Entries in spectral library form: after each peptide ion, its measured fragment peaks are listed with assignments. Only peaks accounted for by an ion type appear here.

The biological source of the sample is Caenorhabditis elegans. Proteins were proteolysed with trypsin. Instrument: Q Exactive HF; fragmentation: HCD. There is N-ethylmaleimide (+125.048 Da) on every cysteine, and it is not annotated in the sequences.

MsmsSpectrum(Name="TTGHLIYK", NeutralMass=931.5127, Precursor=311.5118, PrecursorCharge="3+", mz=np.array([74.06,84.08,86.10,110.07,129.10,130.09,136.08,147.11,175.11,203.10,278.12,296.14,308.17,337.21,365.72,409.22,416.24,423.26,536.34]), intensity=np.array([999,538,693,247,422,395,314,364,91,35,40,129,87,234,198,85,157,53,119]), ann=["y1++","immonium K-NH3","immonium L/I","immonium H","y1-H2O","y1-NH3","immonium Y","y1","a2","b2","int(TGH-H2O)","int(TGH)","int(GHL)","y5++","y6++","int(TGHL)","y7++","y3","y4"])
Est. probability: 99%

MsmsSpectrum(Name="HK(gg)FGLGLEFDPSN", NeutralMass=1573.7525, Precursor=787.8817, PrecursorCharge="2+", mz=np.array([110.07,120.08,133.06,143.12,157.10,167.08,171.11,185.09,202.08,203.07,213.09,220.09,228.13,243.13,263.10,299.13,300.12,300.15,317.15,363.18,374.13,380.20,392.15,414.16,415.14,432.17,434.25,498.77,509.26,527.27,560.32,579.24,584.29,620.81,629.81,669.38,697.38,754.40,839.49,867.48,968.53,978.52,996.53,1115.60,1143.60,1240.61,1258.62]), intensity=np.array([78,85,66,23,75,18,23,297,29,26,47,184,17,15,17,88,122,18,999,19,21,186,21,18,19,144,20,38,69,55,16,18,21,19,42,26,112,45,23,134,16,15,138,30,138,68,531]), ann=["immonium H","immonium F","y1","int(GL-CO)","int(PS-CO)","int(PS-H2O)","int(GL)","int(PS)","y2-H2O","y2-NH3","int(DP)","y2","int(GLG)","int(LE)","int(FD)","y3-H2O","y3-NH3","int(GLE)","y3","b2-NH3","int(EFD-H2O)","b2","int(EFD)","y4-H2O","y4-NH3","y4","b7++","b8++","b3-H2O","b3","int(K(gg)FGL)","y5","b4","b10-H2O++","b10++","a5","b5","b6","a7","b7","a8","b8-H2O","b8","a9","b9","b10-H2O","b10"])
Est. probability: 99%

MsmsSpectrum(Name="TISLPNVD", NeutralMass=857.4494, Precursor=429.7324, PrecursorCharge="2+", mz=np.array([70.07,72.08,74.06,86.10,87.06,88.04,116.03,134.04,173.13,184.11,187.14,201.12,212.10,215.14,233.11,284.16,302.17,311.17,325.19,387.26,397.24,412.22,415.26,427.18,444.21,494.30,512.31,608.34,626.35]), intensity=np.array([267,999,40,361,98,65,32,186,30,32,416,36,314,174,83,150,103,59,19,24,141,19,49,80,85,19,17,20,38]), ann=["immonium P","immonium V","a1","immonium L/I","immonium N","immonium D","y1-H2O","y1","int(IS-CO)","int(PN-CO)","a2","int(IS)","int(PN)","b2","y2","b3-H2O","b3","int(PNV)","int(LPN)","a4","b4-H2O","int(SLPN)","b4","y4-NH3","y4","b5-H2O","b5","b6-H2O","b6"])
Est. probability: 99%